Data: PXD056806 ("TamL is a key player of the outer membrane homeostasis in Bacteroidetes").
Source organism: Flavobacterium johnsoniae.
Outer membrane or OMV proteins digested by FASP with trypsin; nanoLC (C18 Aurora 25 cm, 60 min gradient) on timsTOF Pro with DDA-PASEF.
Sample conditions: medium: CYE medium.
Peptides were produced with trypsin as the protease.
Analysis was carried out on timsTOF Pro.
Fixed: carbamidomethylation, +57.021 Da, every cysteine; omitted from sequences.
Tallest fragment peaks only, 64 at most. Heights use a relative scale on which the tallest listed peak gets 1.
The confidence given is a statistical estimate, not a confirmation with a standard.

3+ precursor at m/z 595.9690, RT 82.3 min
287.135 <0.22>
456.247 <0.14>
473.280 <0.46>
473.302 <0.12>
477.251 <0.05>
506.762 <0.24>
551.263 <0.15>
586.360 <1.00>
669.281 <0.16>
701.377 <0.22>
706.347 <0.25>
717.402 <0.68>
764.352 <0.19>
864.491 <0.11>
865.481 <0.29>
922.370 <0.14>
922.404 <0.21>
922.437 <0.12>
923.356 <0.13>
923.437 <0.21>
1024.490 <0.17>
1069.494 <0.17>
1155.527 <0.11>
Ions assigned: y4 473.280; y5 +L 586.360; y6 +M 717.402; y7 +F 864.491; b5 551.263; b8 +IEE 922.437; b9 +F 1069.494
Putative IDs: {"DANHLIEEFMLLANR": 0.90}
Mods: none
Formula: C78H124N22O24S
Theoretical neutral mass: 1784.8880 Da
Mass error: -1.6 ppm
Intensity explained: 49%
Observed mass: 1784.885 Da
Order not fixed by the main ion series: D1-L5, I6-E8, L12-R15